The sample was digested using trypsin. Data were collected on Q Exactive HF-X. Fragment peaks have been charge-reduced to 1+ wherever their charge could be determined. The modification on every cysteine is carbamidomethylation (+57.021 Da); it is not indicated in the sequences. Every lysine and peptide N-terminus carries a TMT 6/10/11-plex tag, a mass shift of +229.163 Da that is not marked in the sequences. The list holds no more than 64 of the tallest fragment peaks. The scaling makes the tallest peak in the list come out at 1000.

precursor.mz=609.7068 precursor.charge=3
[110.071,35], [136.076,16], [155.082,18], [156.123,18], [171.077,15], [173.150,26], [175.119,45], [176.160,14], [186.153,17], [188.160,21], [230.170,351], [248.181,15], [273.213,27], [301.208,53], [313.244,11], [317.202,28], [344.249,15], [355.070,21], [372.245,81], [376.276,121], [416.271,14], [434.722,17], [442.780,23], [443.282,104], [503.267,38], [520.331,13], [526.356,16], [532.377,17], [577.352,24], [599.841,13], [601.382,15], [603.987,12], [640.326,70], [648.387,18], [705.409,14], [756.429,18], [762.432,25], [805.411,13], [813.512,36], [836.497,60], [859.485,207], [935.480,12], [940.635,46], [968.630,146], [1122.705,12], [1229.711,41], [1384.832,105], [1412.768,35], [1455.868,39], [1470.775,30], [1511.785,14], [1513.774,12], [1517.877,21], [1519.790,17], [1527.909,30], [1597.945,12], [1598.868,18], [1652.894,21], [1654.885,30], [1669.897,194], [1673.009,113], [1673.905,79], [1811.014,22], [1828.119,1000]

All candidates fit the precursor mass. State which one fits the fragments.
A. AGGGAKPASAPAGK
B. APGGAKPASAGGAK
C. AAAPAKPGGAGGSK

Option C. Count of matched b and y ions: 3 for A, 2 for B and 14 for C.

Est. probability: 99%
Annotation: 230.170 tag ion; 273.213 a1; 301.208 b1; 344.249 a2; 372.245 b2; 376.276 y1; 443.282 b3; 520.331 y3; 526.356 PAK internal; 577.352 y4; 648.387 y5; 705.409 y6; 762.432 y7; 859.485 y8; 940.635 a6; 968.630 b6; 1122.705 b8; 1384.832 y11; 1455.868 y12